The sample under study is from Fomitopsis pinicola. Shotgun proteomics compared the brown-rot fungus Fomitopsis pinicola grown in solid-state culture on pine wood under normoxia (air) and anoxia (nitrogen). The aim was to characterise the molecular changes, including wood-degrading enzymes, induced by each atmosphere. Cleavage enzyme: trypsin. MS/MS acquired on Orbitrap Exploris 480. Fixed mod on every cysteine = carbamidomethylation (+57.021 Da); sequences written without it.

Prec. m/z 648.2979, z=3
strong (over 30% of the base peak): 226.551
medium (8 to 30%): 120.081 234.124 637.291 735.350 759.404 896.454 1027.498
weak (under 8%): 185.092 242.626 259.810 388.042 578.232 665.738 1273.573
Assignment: NFPDPVDMMHDVEAIGR 0.90
Calculated mass: 1941.8713 Da
Error: +0.3 ppm
Matched intensity: 43%
Cleavages seen: 5 of 16
Source protein: Glucosidase II subunit alpha (FOMPIDRAFT_158335, S8ECS5)
Protein positions: 426-442
Residues whose order the peaks leave open: N1-D4, P5-V6, D7-M8, D11-R17
Identified fragments: 120.081 [immonium F], 234.124 [a2], 637.291 [y11(2+)], 735.350 [y13(2+)], 759.404 [y7], 896.454 [y8], 1027.498 [y9], 1273.573 [y11]